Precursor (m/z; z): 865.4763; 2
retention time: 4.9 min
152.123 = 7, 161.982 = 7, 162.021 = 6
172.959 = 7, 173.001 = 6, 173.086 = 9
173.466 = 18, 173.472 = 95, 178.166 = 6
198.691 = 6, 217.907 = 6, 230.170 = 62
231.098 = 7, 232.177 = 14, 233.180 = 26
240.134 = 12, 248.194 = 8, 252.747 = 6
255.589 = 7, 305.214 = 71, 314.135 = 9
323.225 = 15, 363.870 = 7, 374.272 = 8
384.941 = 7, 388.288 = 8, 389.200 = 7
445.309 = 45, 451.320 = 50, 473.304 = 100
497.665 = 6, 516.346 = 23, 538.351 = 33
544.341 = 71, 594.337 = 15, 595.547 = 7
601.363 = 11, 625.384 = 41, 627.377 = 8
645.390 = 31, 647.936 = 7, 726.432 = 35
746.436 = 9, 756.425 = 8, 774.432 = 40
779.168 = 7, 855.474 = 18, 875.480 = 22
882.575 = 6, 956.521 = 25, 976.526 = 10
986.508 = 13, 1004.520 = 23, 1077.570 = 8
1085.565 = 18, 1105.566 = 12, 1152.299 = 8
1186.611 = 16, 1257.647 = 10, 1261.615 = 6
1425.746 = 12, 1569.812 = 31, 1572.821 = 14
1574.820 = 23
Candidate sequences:
1) [iTRAQ8plex]-PAATETETSSK[iTRAQ8plex], probability 0.99
Theoretical neutral mass: 1728.9355 Da; Share of listed intensity explained: 60%; Bond coverage: 9 of 10; Protein match: Elongation factor 1-gamma 1 (CAM1, P29547); Neutral mass: 1728.938 Da; Order not fixed by the main ion series: P1-A2
Peaks accounted for: 473.304 = b2, 544.341 = b3, 305.214 = whole tag, 451.320 = y1, 445.309 = a2, 625.384 = y3, 774.432 = b5, 726.432 = y4, 538.351 = y2, 645.390 = b4, 956.521 = y6, 516.346 = a3, 1004.520 = b7, 875.480 = b6, 855.474 = y5, 1085.565 = y7, 1186.611 = y8, 986.508 = b7-18, 1105.566 = b8, 1257.647 = y9, 976.526 = a7, 746.436 = a5, 756.425 = b5-18, 1077.570 = a8, 374.272 = a1, 627.377 = b4-18, 231.098 = TE internal, 1261.615 = b10-18

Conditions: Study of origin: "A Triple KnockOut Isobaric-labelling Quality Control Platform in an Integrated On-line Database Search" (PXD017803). Sample: Saccharomyces cerevisiae. Enzyme: trypsin. Dissociation method: HCD.